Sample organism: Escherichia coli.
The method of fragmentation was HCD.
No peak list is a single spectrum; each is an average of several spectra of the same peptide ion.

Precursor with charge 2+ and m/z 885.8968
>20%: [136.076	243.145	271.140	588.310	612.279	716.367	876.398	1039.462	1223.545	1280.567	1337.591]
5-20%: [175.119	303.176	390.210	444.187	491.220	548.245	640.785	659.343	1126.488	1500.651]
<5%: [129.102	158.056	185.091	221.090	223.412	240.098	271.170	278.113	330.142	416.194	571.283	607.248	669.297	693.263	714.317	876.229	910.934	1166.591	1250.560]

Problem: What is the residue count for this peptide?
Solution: Its length is 17 residues.

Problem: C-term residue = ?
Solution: Arginine [R].

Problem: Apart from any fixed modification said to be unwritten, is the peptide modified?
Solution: Yes, specifically carbamylation on the N-terminus and carbamidomethylation on C10.

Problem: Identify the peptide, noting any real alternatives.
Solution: (+43.01)-GGLYGGPSYC(+57.02)GAPTSQR (near certain, 99%)

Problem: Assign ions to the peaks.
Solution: [(136.076, "immonium Y"), (158.056, "b2"), (175.119, "y1"), (185.091, "internal PS"), (221.090, "internal YG"), (243.145, "a3"), (271.140, "b3"), (278.113, "internal YGG"), (303.176, "y2"), (390.210, "y3"), (416.194, "b4-H2O"), (491.220, "b5"), (548.245, "b6"), (571.283, "y5-NH3"), (588.310, "y5"), (612.279, "y11++"), (640.785, "y12++"), (659.343, "y6"), (669.297, "y13++"), (714.317, "b8-H2O"), (716.367, "y7"), (876.398, "y8"), (1039.462, "y9"), (1126.488, "y10"), (1223.545, "y11"), (1337.591, "y13"), (1500.651, "y14")]

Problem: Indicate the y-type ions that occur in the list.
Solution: y1, y2, y3, y5, y6, y7, y8, y9, y10, y11, y12, y13 and y14.

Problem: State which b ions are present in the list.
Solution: b2, b3, b5 and b6.

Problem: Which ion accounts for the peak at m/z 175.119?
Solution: m/z 175.119 corresponds to y1, i.e. the last residue (R), charge 1+.